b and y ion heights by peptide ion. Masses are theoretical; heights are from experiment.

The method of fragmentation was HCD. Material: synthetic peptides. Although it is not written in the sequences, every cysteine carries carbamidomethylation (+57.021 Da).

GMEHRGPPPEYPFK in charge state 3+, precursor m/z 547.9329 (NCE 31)
BEGIN PEAKS
* 147.113[42.2] <y1>
* 189.069[18.8] <b2>
* 294.181[15.6] <y2>
* 306.140[7.8] <b5²⁺>
* 334.650[29.7] <b6²⁺>
* 383.177[64.1] <b7²⁺>
* 391.234[70.3] <y3>
* 431.703[56.2] <b8²⁺>
* 439.226[9.4] <y7²⁺>
* 455.171[3.1] <b4>
* 480.229[15.6] <b9²⁺>
* 487.753[4.7] <y8²⁺>
* 516.263[7.8] <y9²⁺>
* 544.751[64.1] <b10²⁺>
* 554.297[35.9] <y4>
* 594.314[21.9] <y10²⁺>
* 611.272[10.9] <b5>
* 626.282[82.8] <b11²⁺>
* 662.844[70.3] <y11²⁺>
* 668.293[28.1] <b6>
* 674.809[18.8] <b12²⁺>
* 683.340[7.8] <y5>
* 727.365[100.0] <y12²⁺>
* 748.343[10.9] <b13²⁺>
* 765.346[6.2] <b7>
* 780.393[71.9] <y6>
* 862.399[6.2] <b8>
* 877.445[60.9] <y7>
* 974.498[6.2] <y8>
* 1031.520[7.8] <y9>
* 1088.494[12.5] <b10>
* 1251.557[10.9] <b11>
END PEAKS

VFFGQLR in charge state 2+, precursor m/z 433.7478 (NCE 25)
BEGIN PEAKS
* 175.119[2.0] <y1>
* 247.144[20.0] <b2>
* 310.679[4.0] <y5²⁺>
* 384.214[4.0] <y6²⁺>
* 416.262[2.0] <y3>
* 473.283[24.0] <y4>
* 620.352[100.0] <y5>
* 767.420[18.0] <y6>
END PEAKS

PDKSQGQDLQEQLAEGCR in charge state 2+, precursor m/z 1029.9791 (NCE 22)
BEGIN PEAKS
* 341.182[16.7] <b3>
* 392.171[33.3] <y3>
* 521.214[16.7] <y4>
* 556.273[16.7] <b5>
* 592.251[25.0] <y5>
* 613.294[16.7] <b6>
* 705.335[25.0] <y6>
* 741.353[16.7] <b7>
* 833.393[16.7] <y7>
* 856.380[50.0] <b8>
* 923.939[100.0] <y16²⁺>
* 962.436[25.0] <y8>
* 981.453[16.7] <y17²⁺>
* 1090.495[33.3] <y9>
* 1097.522[16.7] <b10>
* 1203.579[50.0] <y10>
* 1226.565[25.0] <b11>
* 1318.606[25.0] <y11>
* 1467.707[33.3] <b13>
* 1503.686[41.7] <y13>
* 1538.745[16.7] <b14>
* 1667.787[33.3] <b15>
* 1718.776[16.7] <y15>
END PEAKS

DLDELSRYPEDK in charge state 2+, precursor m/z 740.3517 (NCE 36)
BEGIN PEAKS
* 147.113[48.0] <y1>
* 229.118[87.0] <b2>
* 262.140[100.0] <y2>
* 344.145[75.0] <b3>
* 391.182[9.0] <y3>
* 415.206[2.0] <b7²⁺>
* 447.719[3.0] <y7²⁺>
* 473.188[29.0] <b4>
* 488.235[63.0] <y4>
* 504.261[9.0] <y8²⁺>
* 568.783[18.0] <y9²⁺>
* 586.272[5.0] <b5>
* 626.296[23.0] <y10²⁺>
* 651.298[19.0] <y5>
* 673.304[2.0] <b6>
* 682.838[10.0] <y11²⁺>
* 807.400[16.0] <y6>
* 829.405[50.0] <b7>
* 894.432[75.0] <y7>
* 992.468[18.0] <b8>
* 1007.516[49.0] <y8>
* 1089.521[2.0] <b9>
* 1136.558[30.0] <y9>
* 1218.564[28.0] <b10>
* 1251.585[51.0] <y10>
* 1333.591[22.0] <b11>
END PEAKS

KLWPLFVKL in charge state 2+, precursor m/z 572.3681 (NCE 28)
BEGIN PEAKS
* 132.102[5.2] <y1>
* 242.186[20.7] <b2>
* 260.197[56.9] <y2>
* 359.265[10.3] <y3>
* 428.266[46.5] <b3>
* 451.779[6.9] <y7²⁺>
* 506.334[8.6] <y4>
* 525.318[1.7] <b4>
* 619.418[3.4] <y5>
* 638.402[12.1] <b5>
* 716.471[81.0] <y6>
* 785.471[34.5] <b6>
* 884.539[100.0] <b7>
* 902.550[82.7] <y7>
* 1012.634[5.2] <b8>
* 1015.634[29.3] <y8>
END PEAKS

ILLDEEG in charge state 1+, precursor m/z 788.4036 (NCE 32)
BEGIN PEAKS
* 205.082[9.0] <y2>
* 227.175[100.0] <b2>
* 334.124[6.0] <y3>
* 340.259[7.0] <b3>
* 449.151[6.0] <y4>
* 455.286[13.0] <b4>
* 562.235[5.0] <y5>
* 584.329[4.0] <b5>
* 675.320[2.0] <y6>
* 713.372[1.0] <b6>
END PEAKS

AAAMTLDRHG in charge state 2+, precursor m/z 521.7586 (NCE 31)
BEGIN PEAKS
* 143.081[45.0] <b2>
* 213.098[8.0] <y2>
* 214.119[64.0] <b3>
* 345.159[5.0] <b4>
* 349.683[16.0] <y6²⁺>
* 369.199[17.0] <y3>
* 415.203[30.0] <y7²⁺>
* 415.713[9.0] <b8²⁺>
* 446.207[4.0] <b5>
* 450.721[55.0] <y8²⁺>
* 484.226[27.0] <y4>
* 486.240[24.0] <y9²⁺>
* 597.310[40.0] <y5>
* 674.318[1.0] <b7>
* 698.358[100.0] <y6>
* 829.398[42.0] <y7>
* 830.419[21.0] <b8>
* 900.436[34.0] <y8>
* 971.473[3.0] <y9>
END PEAKS

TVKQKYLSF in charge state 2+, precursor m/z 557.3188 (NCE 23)
BEGIN PEAKS
* 166.086[9.0] <y1>
* 201.123[27.0] <b2>
* 253.118[32.0] <y2>
* 329.218[4.0] <b3>
* 366.202[4.0] <y3>
* 431.263[11.0] <b7²⁺>
* 457.261[100.0] <y7²⁺>
* 474.779[30.0] <b8²⁺>
* 506.795[6.0] <y8²⁺>
* 529.266[5.0] <y4>
* 585.372[7.0] <b5>
* 657.361[9.0] <y5>
* 748.435[16.0] <b6>
* 785.419[20.0] <y6>
* 861.519[22.0] <b7>
* 913.514[41.0] <y7>
* 948.551[4.0] <b8>
END PEAKS

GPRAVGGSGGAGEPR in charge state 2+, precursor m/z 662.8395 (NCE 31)
BEGIN PEAKS
* 155.081[1.0] <b2>
* 175.119[6.0] <y1>
* 272.172[100.0] <y2>
* 311.183[7.0] <b3>
* 382.220[2.0] <b4>
* 434.225[1.0] <b11²⁺>
* 481.288[1.0] <b5>
* 527.257[1.0] <b13²⁺>
* 585.802[5.0] <y13²⁺>
* 586.294[3.0] <y6>
* 634.329[3.0] <y14²⁺>
* 643.316[2.0] <y7>
* 730.348[1.0] <y8>
* 787.369[3.0] <y9>
* 796.406[2.0] <b10>
* 844.391[16.0] <y10>
* 867.443[3.0] <b11>
* 924.465[6.0] <b12>
* 943.459[7.0] <y11>
* 1014.496[11.0] <y12>
* 1053.507[89.0] <b13>
* 1150.560[2.0] <b14>
END PEAKS

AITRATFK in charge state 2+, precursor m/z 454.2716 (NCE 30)
BEGIN PEAKS
* 147.113[60.0] <y1>
* 185.128[19.0] <b2>
* 257.161[1.0] <b5²⁺>
* 286.176[1.0] <b3>
* 294.181[22.0] <y2>
* 307.685[3.0] <b6²⁺>
* 362.211[10.0] <y6²⁺>
* 395.229[4.0] <y3>
* 418.753[20.0] <y7²⁺>
* 442.277[7.0] <b4>
* 466.266[5.0] <y4>
* 513.314[7.0] <b5>
* 614.362[47.0] <b6>
* 622.367[7.0] <y5>
* 723.415[100.0] <y6>
* 761.430[56.0] <b7>
* 836.499[8.0] <y7>
END PEAKS

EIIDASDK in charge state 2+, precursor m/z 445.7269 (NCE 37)
BEGIN PEAKS
* 147.113[54.0] <y1>
* 243.134[11.0] <b2>
* 262.140[52.0] <y2>
* 349.172[59.0] <y3>
* 420.209[66.0] <y4>
* 535.236[100.0] <y5>
* 648.320[47.0] <y6>
END PEAKS

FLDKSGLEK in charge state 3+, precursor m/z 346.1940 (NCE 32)
BEGIN PEAKS
* 147.113[43.0] <y1>
* 276.155[27.0] <y2>
* 331.198[7.0] <y6²⁺>
* 388.711[18.0] <y7²⁺>
* 389.239[8.0] <y3>
* 445.253[9.0] <y8²⁺>
* 446.261[32.0] <y4>
* 533.293[100.0] <y5>
* 648.335[6.0] <b6>
* 661.388[32.0] <y6>
* 776.415[38.0] <y7>
END PEAKS